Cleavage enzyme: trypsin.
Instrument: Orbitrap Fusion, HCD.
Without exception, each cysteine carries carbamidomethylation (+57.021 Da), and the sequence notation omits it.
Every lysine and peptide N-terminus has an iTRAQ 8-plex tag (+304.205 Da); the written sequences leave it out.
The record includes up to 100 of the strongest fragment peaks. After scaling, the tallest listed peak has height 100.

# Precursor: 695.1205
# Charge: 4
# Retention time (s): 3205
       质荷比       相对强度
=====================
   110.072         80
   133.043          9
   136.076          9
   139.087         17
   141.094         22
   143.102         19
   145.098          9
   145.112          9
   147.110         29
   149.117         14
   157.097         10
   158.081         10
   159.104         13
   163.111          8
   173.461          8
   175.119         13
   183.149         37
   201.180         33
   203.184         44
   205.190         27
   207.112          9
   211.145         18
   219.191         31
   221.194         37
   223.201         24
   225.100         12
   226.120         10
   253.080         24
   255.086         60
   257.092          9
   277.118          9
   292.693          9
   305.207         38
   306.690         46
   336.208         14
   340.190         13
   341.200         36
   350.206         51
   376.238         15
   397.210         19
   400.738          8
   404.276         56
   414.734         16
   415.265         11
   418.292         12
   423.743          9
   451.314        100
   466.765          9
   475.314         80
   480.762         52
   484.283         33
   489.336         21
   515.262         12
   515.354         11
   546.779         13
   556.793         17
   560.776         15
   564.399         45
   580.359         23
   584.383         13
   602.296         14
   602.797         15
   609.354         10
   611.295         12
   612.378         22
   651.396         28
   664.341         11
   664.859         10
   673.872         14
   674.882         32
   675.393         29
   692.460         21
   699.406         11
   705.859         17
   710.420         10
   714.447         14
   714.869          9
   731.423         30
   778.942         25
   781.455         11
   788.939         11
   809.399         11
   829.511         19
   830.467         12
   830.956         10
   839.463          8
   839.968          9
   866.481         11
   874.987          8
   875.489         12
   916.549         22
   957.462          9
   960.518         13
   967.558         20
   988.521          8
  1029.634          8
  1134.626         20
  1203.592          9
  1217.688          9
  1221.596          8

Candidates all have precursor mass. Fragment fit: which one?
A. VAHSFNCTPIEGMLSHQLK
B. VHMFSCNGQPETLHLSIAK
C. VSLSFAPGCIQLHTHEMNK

The peptide is VAHSFNCTPIEGMLSHQLK (A).

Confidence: high
Peak assignments: y1 at 451.31, y2 at 564.40, y3 at 692.46, y4 at 829.51, y4^2 at 415.27, y5 at 916.55, y6 at 1029.63, y8 at 1217.69, y8^2 at 609.35, y9^2 at 673.87, y11^2 at 778.94, b1 at 404.28, b2 at 475.31, b3 at 612.38, b3^2 at 306.69, b4 at 699.41, b4^2 at 350.21, b5^2 at 423.74, b6 at 960.52, b6^2 at 480.76, b7^2 at 560.78, b8 at 1221.60, b8^2 at 611.30, b12^2 at 809.40, y9-H2O^2 at 664.86, b4-H2O^2 at 341.20, b5-H2O^2 at 414.73, b8-H2O at 1203.59, b8-H2O^2 at 602.30, b8-NH3^2 at 602.80, a3 at 584.38, int PI-CO at 183.15, int PI at 211.15, int PIEG at 397.21, imm. H at 110.07, imm. C(cam) at 133.04